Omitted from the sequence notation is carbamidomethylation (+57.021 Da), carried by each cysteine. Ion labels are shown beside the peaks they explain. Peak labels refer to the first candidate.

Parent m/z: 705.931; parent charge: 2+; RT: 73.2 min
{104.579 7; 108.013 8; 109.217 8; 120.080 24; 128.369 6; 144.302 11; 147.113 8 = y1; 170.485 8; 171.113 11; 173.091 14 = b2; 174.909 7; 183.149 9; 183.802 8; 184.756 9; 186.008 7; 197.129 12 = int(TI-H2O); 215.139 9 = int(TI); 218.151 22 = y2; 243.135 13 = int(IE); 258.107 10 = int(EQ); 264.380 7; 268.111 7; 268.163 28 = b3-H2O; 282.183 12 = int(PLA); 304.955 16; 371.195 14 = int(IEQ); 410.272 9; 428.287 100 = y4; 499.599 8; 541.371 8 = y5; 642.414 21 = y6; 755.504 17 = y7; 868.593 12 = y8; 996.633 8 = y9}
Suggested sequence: ATIEQLLTIPLAK (prob. 0.99)
Molecular formula: C65H115N15O19
Calculated mass: 1409.8494 Da
Backbone bonds with an ion: 9 of 12
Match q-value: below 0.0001
Source protein: Malate synthase G (glcB, P9WK17)
Residues: 573-585
Protein's organism: Mycobacterium tuberculosis
Residues the ladder does not order: A1-T2, I3-E4, P10-L11

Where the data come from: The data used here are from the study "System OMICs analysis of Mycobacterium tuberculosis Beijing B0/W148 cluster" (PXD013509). Sample source (organism): Mycobacterium tuberculosis. Digestion protease: trypsin. The spectra were recorded on Q Exactive.